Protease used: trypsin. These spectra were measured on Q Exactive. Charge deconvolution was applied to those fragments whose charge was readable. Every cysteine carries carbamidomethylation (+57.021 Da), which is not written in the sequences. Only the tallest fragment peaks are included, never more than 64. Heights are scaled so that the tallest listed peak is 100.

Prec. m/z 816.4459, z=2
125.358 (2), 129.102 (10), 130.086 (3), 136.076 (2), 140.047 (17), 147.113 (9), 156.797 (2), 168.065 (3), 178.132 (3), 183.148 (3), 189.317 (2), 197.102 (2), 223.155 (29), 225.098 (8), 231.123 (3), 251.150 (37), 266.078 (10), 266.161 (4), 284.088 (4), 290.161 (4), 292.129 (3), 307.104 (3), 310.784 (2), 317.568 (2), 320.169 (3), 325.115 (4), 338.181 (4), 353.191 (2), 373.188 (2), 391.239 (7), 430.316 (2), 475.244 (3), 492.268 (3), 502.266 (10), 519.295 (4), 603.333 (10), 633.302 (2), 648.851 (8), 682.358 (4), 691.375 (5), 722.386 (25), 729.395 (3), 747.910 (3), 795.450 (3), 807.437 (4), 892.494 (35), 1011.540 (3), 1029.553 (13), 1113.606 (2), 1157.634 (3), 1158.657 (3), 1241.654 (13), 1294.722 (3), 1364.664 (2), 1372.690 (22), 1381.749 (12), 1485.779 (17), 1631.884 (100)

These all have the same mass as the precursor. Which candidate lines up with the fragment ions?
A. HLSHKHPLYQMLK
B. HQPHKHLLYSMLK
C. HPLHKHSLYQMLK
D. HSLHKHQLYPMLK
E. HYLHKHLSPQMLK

It's A: HLSHKHPLYQMLK. Totals of matched b and y ions: 20 for A, 6 for B, 10 for C, 14 for D and 8 for E.

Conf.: 99%
Peaks accounted for: 129.102 y1-H2O+, 130.086 y1-NH3+, 136.076 immonium Y, 147.113 y1+, 197.102 int(SH-CO), 223.155 a2+, 225.098 int(SH), 251.150 b2+, 266.161 int(HK), 292.129 int(YQ), 320.169 b3-H2O+, 338.181 b3+, 353.191 int(SHK), 373.188 int(QML), 391.239 y3+, 475.244 b4+, 502.266 y4-NH3+, 519.295 y4+, 603.333 b5+, 633.302 int(PLYQM), 682.358 y5+, 691.375 y11++, 722.386 b6-H2O+, 747.910 y12++, 795.450 y6+, 807.437 prec-H2O++, 892.494 y7+, 1029.553 y8+, 1113.606 b9+, 1157.634 y9+, 1241.654 b10+, 1294.722 y10+, 1372.690 b11+, 1381.749 y11+, 1485.779 b12+, 1631.884 prec+